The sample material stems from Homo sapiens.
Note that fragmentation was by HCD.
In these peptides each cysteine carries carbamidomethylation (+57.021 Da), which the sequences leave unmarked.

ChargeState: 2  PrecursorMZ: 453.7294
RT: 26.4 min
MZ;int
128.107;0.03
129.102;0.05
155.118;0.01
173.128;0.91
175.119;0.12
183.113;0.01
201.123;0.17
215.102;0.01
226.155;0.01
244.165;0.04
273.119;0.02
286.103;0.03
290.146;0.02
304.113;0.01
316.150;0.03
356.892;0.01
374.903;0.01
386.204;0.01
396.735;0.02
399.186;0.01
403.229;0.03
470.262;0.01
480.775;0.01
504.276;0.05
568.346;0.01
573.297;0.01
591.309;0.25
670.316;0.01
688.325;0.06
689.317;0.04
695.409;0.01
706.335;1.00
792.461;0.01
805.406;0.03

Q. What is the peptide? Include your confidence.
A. TVDSTIDR
How sure: very high

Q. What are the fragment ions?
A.
a2	173.13
y1	175.12
b2-H2O	183.11
b2	201.12
internal VD	215.10
y2-NH3	273.12
internal DST-H2O	286.10
y2	290.15
internal DST	304.11
b3	316.15
y3-NH3	386.20
y3	403.23
y4	504.28
y5-H2O	573.30
y5	591.31
y6-H2O	688.33
y6	706.34
y7	805.41

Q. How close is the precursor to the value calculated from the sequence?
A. The calculated m/z comes out at 453.7300, for an error of -1.3 ppm.

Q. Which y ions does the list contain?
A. y1, y2, y3, y4, y5, y6 and y7.

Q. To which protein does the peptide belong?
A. Lariat debranching enzyme (DBR1, Q9UK59), residues 482 to 489.

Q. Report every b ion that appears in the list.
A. b2 and b3.